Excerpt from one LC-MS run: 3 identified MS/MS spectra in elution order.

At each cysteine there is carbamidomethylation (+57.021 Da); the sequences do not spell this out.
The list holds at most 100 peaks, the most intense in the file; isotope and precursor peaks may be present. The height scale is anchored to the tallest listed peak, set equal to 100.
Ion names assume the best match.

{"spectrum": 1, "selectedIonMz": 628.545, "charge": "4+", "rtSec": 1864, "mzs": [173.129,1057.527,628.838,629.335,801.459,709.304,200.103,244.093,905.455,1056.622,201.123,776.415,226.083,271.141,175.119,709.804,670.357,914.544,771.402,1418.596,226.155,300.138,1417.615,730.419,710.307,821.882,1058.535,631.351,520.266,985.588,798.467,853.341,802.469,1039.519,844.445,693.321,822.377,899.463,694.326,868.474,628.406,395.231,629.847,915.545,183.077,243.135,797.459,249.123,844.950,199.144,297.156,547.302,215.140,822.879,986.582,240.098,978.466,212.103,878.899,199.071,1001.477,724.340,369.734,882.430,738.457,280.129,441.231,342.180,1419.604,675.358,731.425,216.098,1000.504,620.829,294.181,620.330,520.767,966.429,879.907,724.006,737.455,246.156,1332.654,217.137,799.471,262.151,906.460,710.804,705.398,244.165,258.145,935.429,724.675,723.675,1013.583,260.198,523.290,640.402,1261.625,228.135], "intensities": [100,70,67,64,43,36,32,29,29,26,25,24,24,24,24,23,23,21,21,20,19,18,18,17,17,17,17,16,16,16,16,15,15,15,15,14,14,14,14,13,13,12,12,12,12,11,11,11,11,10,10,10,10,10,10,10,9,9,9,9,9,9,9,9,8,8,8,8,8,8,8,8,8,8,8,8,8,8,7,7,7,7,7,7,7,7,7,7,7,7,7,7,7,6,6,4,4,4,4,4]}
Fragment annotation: y1 at 175.119; y5 at 693.321; y6 at 853.341; y7 at 966.429; y11 at 1417.615; y11^2 at 709.304; y13^2 at 821.882; y14^2 at 878.899; y15^2 at 935.429; y18^3 at 723.675; b2 at 244.093; b2-18 at 226.083; a2 at 216.098; y11^2+i at 709.804; y11^2+2i at 710.307; y11^2+3i at 710.804; y18^3+i at 724.006; y18^3+2i at 724.340; y18^3+3i at 724.675; y13^2+i at 822.377; y13^2+2i at 822.879
Interpretation: ENVPAMINPKPCGHLCCCVVR
How sure: 99%
Also possible: nothing close
Modified residues: only the fixed ones | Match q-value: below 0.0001 | Order taken from the database: E1-N2, P4-M6, P9-K10, P11-H14, C17-V20

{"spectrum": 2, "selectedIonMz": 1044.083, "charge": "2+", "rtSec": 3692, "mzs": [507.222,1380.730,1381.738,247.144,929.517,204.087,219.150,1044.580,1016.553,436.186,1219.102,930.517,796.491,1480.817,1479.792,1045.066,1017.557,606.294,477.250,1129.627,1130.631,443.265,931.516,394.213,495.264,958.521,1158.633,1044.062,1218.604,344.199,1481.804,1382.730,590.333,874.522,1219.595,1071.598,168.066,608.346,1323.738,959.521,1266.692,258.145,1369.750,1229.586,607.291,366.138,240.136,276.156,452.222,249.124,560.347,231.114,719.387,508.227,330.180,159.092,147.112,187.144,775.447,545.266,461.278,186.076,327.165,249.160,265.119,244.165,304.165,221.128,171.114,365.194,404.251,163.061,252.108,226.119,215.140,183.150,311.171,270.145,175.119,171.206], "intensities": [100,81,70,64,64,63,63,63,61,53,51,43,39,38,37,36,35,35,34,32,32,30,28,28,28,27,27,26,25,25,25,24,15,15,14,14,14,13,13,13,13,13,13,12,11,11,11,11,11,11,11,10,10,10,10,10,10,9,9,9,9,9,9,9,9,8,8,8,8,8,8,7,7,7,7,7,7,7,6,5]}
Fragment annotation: y1 at 147.112; y2 at 276.156; y3 at 436.186; y4 at 507.222; y5 at 606.294; y6 at 719.387; y8 at 929.517; y9 at 1016.553; y10 at 1129.627; y11 at 1266.692; y13 at 1380.730; y14 at 1479.792; b2 at 247.144; b3 at 394.213; b4 at 495.264; b5 at 608.346; b9 at 958.521; b10 at 1071.598; b11 at 1158.633; y2-18 at 258.145; b4-18 at 477.250; b5-18 at 590.333; a2 at 219.150; a9 at 930.517; a11 at 1130.631; int(VA) at 171.114; int(TL-28) at 187.144; int(TL) at 215.140; int(FT-28) at 221.128; int(FT-18) at 231.114; int(FT) at 249.124; int(GGH) at 252.108; int(GGHI) at 365.194; int(VFTL) at 461.278; y4+i at 508.227; a9+i at 931.516; b9+i at 959.521; y9+i at 1017.557; y13+i at 1381.738; y13+2i at 1382.730
Interpretation: FVFTLVGGHISPLLVACEK
How sure: 99%
Also possible: nothing close
Modified residues: only the fixed ones | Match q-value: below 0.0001 | Order taken from the database: F1-V2, P12-L13

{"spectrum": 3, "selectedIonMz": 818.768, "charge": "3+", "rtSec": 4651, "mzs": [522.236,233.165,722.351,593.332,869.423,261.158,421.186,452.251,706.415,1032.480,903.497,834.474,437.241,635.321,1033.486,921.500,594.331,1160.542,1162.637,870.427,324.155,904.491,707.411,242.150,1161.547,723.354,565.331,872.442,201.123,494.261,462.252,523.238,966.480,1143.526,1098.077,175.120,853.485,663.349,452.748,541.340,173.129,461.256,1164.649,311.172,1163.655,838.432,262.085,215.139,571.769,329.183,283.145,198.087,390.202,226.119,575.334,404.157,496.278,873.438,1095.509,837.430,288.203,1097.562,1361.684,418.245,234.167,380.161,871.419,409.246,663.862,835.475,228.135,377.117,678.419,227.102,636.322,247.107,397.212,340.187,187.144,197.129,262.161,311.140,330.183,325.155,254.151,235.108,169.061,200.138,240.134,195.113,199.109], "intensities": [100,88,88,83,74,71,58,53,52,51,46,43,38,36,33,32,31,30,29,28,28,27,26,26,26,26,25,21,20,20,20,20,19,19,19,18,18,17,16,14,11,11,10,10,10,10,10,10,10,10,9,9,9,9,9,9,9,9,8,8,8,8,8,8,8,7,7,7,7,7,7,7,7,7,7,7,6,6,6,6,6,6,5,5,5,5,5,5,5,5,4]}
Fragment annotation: y3 at 421.186; y4 at 522.236; y5 at 635.321; y6 at 722.351; y7 at 869.423; y8 at 1032.480; y9 at 1160.542; y19^2 at 1097.562; b2 at 261.158; b8 at 853.485; y3-17 at 404.157; y9-17 at 1143.526; y9-18^2 at 571.769; b11-17 at 1164.649; a2 at 233.165; int(SL-28) at 173.129; int(IT-28) at 187.144; int(PP) at 195.113; int(IT-18) at 197.129; int(PE-28) at 199.109; int(SL) at 201.123; int(IT) at 215.139; int(PE) at 227.102; int(FS) at 235.108; int(LQ) at 242.150; int(TC) at 262.085; int(YF-28) at 283.145; int(YF) at 311.140; int(LQS-18) at 311.172; int(PPE) at 324.155; int(LQS) at 329.183; int(PEI) at 340.187; int(PEIG) at 397.212; int(IPPE) at 437.241; int(PPEIG) at 494.261; int(PEIGV) at 496.278; int(PPEIGV) at 593.332; a2+i at 234.167; b2+i at 262.161; y4+i at 523.238; int(PPEIGV)+i at 594.331; y5+i at 636.322; y6+i at 723.354; y7+i at 870.427; y8+i at 1033.486; y9+i at 1161.547
Interpretation: FIPPEIGVLQSLQYFSITCNK
How sure: 90%
Also possible: nothing close
Modified residues: only the fixed ones | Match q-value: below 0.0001 | Order taken from the database: F1-I2, P3-V8, L9-L12, C19-K21

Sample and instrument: The sample was taken from Mus musculus. The study asks how glucose availability shapes the cargo of extracellular vesicles released by gastric cancer cells. GAN-KP mouse gastric cancer cells were cultured in normal glucose, high glucose or long-term high glucose (a model of chronic diabetes), and EVs from the conditioned media were profiled by proteomics and transcriptomics. Conditions of this sample: strain: GAN-KP gastric cancer cells; material: extracellular vesicles from conditioned medium. Proteolysis: trypsin. Mass spectrometer: Q Exactive.